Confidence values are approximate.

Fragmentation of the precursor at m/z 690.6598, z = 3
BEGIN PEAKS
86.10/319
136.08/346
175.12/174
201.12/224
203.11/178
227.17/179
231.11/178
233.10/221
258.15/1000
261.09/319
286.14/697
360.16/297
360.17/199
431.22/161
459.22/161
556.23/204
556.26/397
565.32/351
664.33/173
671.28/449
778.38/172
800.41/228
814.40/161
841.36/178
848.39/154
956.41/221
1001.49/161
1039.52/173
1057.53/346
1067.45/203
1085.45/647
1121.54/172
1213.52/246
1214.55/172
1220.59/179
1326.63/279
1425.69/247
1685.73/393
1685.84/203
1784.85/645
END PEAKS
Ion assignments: 136.08 = imm. Y | 175.12 = y1+ | 233.10 = int. ME-CO | 258.15 = a2+ | 261.09 = int. ME | 286.14 = b2+ | 360.16 = int. VME | 459.22 = int. VMEV | 556.26 = y4+ | 671.28 = y5+ | 956.41 = y8+ | 1067.45 = y9-H2O+ | 1085.45 = y9+ | 1326.63 = y11+ | 1425.69 = y12+ | 1784.85 = y15+
Candidate: [+57.0215]-DLVMEVIKEDGIDSYMR
Certainty: tentative
Alternative assignments: D[+57.0215]LVMEVIKEDGIDSYMR (speculative)
The site of the modification is ambiguous.
Observed mass: 2068.958 Da

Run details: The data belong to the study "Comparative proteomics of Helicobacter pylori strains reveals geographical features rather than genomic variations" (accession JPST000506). The sample: organism: Helicobacter pylori. Protein digestion was performed with trypsin.